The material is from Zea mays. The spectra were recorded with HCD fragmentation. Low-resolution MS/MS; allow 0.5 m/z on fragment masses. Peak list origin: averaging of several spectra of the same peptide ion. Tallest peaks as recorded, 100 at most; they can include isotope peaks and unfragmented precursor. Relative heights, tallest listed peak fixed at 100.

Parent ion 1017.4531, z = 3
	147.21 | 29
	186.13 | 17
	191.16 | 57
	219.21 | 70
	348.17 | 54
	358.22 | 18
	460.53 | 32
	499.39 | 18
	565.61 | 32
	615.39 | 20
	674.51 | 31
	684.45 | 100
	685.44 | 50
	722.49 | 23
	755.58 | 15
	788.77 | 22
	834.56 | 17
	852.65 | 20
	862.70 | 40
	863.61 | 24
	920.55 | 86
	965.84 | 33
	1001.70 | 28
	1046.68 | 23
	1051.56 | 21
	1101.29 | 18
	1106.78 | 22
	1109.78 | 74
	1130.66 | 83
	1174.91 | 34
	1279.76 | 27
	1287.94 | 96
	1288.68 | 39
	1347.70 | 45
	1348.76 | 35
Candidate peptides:
* FAEEPQMFAFEFNDGC[Carbamidomethyl]PIHVYASTSR (prob. 90%)
PTMs: carbamidomethylation on C16
Formula: C137H192N34O42S2
Theoretical neutral mass: 3049.3375 Da
Matched intensity: 68%
Ion assignments: 191.16 -> a2, 219.21 -> b2, 348.17 -> b3, 674.51 -> y12^2, 684.45 -> y6, 685.44 -> y6 M+1, 788.77 -> y14^2, 852.65 -> b14^2, 862.70 -> y15^2, 920.55 -> y8, 1051.56 -> b9, 1109.78 -> y19^2, 1130.66 -> y10, 1174.91 -> y20^2, 1287.94 -> y22^2, 1347.70 -> y12, 1348.76 -> y12 M+1